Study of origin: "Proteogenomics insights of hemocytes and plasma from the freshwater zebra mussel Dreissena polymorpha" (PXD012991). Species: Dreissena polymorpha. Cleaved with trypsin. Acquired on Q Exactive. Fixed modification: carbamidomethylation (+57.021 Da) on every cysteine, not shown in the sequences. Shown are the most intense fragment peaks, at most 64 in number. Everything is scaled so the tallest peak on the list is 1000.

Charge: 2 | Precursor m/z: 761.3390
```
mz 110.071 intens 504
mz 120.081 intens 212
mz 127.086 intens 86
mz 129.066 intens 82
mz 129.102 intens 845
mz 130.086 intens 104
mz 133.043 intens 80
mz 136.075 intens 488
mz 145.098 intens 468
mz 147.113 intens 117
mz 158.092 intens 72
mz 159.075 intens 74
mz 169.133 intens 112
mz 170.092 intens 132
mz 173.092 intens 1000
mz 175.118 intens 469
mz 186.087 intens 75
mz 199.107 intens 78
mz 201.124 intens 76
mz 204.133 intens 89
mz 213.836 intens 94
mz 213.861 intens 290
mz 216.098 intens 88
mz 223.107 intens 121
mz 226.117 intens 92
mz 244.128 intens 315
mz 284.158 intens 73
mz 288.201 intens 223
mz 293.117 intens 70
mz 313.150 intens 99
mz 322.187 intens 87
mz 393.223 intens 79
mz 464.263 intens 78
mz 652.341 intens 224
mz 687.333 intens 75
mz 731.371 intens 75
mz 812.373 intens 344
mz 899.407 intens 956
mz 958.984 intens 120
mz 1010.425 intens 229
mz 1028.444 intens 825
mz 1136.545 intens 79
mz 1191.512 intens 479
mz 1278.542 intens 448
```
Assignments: y1 = 175.118, y2 = 322.187, y3 = 393.223, y4 = 464.263, y6 = 652.341, y7 = 812.373, y8 = 899.407, y9 = 1028.444, y10 = 1191.512, y11 = 1278.542, b2 = 173.092, b3 = 244.128, y1-NH3 = 158.092, y9-H2O = 1010.425, b3-H2O = 226.117, b4-H2O = 313.150, a2 = 145.098, internal AS = 159.075, immonium F = 120.081, immonium C(cam) = 133.043, immonium Y = 136.075
Proposed peptide: TAASYESCSTAAFR (confident)
Formula: C63H96N18O24S; Precursor mass error: +4.5 ppm; Backbone bonds with an ion: 11 of 13; Species: Dreissena polymorpha; Observed mass: 1520.663 Da